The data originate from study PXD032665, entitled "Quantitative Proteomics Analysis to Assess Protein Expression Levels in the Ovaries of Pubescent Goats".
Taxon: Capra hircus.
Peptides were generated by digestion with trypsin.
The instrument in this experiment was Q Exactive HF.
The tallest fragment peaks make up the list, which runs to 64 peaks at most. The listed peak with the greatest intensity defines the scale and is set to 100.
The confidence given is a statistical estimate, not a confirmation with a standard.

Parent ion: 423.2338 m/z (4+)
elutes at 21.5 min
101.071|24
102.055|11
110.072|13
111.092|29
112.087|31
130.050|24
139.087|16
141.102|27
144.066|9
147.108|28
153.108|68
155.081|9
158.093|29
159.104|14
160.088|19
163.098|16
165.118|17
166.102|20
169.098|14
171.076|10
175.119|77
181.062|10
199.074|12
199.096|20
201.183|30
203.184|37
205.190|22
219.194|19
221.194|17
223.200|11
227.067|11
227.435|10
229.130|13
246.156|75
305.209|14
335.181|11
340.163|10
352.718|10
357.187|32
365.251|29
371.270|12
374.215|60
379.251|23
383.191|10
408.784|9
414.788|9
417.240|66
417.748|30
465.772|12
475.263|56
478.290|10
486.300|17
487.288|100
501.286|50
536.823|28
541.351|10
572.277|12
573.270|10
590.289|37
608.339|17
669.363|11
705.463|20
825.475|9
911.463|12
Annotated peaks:
- immonium Q, 101.071
- a1, 102.055
- immonium R-NH3, 112.087
- b1, 130.050
- y1-NH3, 158.093
- y1, 175.119
- b2-H2O, 227.067
- y2-NH3, 229.130
- y2, 246.156
- y3-NH3, 357.187
- y3, 374.215
- internal-PAVD, 383.191
- b4++, 417.240
- b5++, 465.772
- y4, 475.263
- b6++, 501.286
- y5-H2O, 572.277
- y5, 590.289
- b8++, 608.339
Likeliest peptide: (+42.01)-SDK(+304.21)RPAVDTQAR
Reliability: 99%
PTMs: acetylation on the N-terminus and an iTRAQ 8-plex tag on K3; Intensity explained: 42%; Bond coverage: 9 of 11; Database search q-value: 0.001; Order taken from the database: D2-R4